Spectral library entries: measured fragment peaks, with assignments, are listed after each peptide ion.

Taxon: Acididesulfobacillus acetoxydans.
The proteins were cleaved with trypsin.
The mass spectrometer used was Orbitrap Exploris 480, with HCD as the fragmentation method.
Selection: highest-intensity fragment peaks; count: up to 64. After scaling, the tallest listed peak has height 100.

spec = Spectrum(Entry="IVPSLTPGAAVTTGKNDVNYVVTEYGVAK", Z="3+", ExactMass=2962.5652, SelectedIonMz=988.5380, peakList=[(1177.114, 100, "y23++"), (399.226, 35, "int(PSLT)"), (1376.223, 31, "y27++"), (185.166, 29, "a2"), (917.819, 27, "y27+++"), (381.215, 20), (1227.649, 19, "y24++"), (298.178, 18, "int(PSL)"), (185.094, 17, "int(PS)"), (767.397, 15, "y7"), (280.167, 14, "int(PSL-H2O)"), (1328.195, 14), (866.471, 14, "y8"), (213.161, 14, "b2"), (912.157, 11), (794.420, 10), (1065.048, 10), (785.081, 9), (129.103, 9, "y1-H2O"), (911.809, 9), (1029.034, 8, "y19++"), (374.243, 8, "y4"), (965.541, 8, "y9"), (867.458, 8), (1242.644, 8, "y11"), (1284.692, 8), (1367.706, 8, "y27-NH3++"), (1128.584, 7, "y10"), (1168.592, 7, "y23-NH3++"), (951.498, 7), (1377.659, 6), (1113.549, 6), (1327.729, 6), (167.083, 6, "int(PS-H2O)"), (1064.565, 6, "y20++"), (980.493, 6), (1030.013, 6), (912.462, 5), (903.488, 5), (878.463, 5, "y16++"), (992.581, 5), (1456.718, 5, "y13"), (396.226, 5, "int(PGAAV)"), (673.791, 5), (141.638, 5), (979.507, 5, "y18++"), (130.850, 5), (185.184, 5), (218.153, 5, "y2"), (1029.557, 4), (261.089, 4), (197.526, 4)])
Estimated confidence: 0.99

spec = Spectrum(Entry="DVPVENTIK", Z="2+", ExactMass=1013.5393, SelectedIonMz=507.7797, peakList=[(831.473, 100), (589.370, 62), (157.134, 61), (400.732, 47, "y7++"), (717.428, 38), (488.322, 30), (187.109, 28, "a2"), (814.445, 25), (185.129, 23), (800.456, 22, "y7"), (375.238, 18), (604.332, 17, "y5"), (398.721, 17), (243.110, 15), (129.103, 15, "y1-H2O"), (703.402, 14, "y6"), (175.120, 14), (276.168, 14), (110.072, 12), (169.134, 10), (700.403, 9), (132.077, 9), (805.427, 8), (593.810, 8), (399.214, 8), (147.113, 8, "y1"), (955.519, 8), (407.234, 7), (101.071, 7), (842.435, 6), (699.421, 6), (390.205, 6), (350.214, 6), (226.083, 5), (299.173, 5), (813.461, 5), (645.350, 5), (197.130, 5), (674.382, 5), (440.220, 4), (235.120, 4), (787.441, 4), (145.098, 4), (796.436, 4), (572.341, 4), (228.136, 4), (677.330, 4), (173.093, 4), (183.150, 4), (727.415, 4), (605.344, 4), (916.497, 4), (541.263, 4), (603.326, 4), (416.242, 4), (130.087, 3, "y1-NH3"), (213.088, 3), (136.077, 3), (709.409, 3), (797.417, 3), (316.201, 3), (781.418, 3), (523.255, 3), (215.105, 3, "b2")])
Estimated confidence: 0.95

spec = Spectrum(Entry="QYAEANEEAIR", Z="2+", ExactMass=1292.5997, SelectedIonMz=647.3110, peakList=[(638.305, 100, "prec-H2O++"), (1002.491, 78, "y9"), (802.411, 58, "y7"), (129.103, 39), (731.373, 36, "y6"), (931.455, 34, "y8"), (1066.521, 31), (264.136, 28, "a2"), (1165.582, 23), (201.088, 21, "int(AE)"), (247.108, 20), (246.126, 18), (175.120, 17, "y1"), (274.120, 16, "b2-H2O"), (617.329, 15, "y5"), (868.464, 13), (488.285, 13, "y4"), (937.479, 13), (292.131, 12, "b2"), (532.799, 12), (346.141, 11, "b3-NH3"), (737.357, 10), (459.271, 9), (359.243, 8, "y3"), (475.187, 8, "b4-NH3"), (811.447, 8), (102.056, 8, "imm. E"), (363.169, 8, "b3"), (913.440, 8, "y8-H2O"), (474.199, 8, "b4-H2O"), (836.436, 8), (345.158, 8, "b3-H2O"), (275.104, 7, "b2-NH3"), (101.072, 6, "a1"), (762.927, 6), (714.351, 6, "y6-NH3"), (136.077, 6, "imm. Y"), (629.305, 6), (629.796, 5), (318.147, 5), (785.390, 5, "y7-NH3"), (173.094, 5, "int(AE-CO)"), (169.135, 4), (228.173, 4), (101.108, 4), (574.304, 4), (272.126, 4, "int(AEA)"), (288.206, 4, "y2"), (618.323, 4), (582.821, 3), (988.423, 3), (1048.504, 3), (619.349, 3), (583.331, 3), (967.512, 3), (183.151, 3), (197.129, 3), (1064.616, 3), (129.115, 3, "imm. R"), (813.389, 3), (789.314, 3, "b7-NH3"), (1049.535, 3), (216.135, 2), (111.391, 2)])
Estimated confidence: 0.99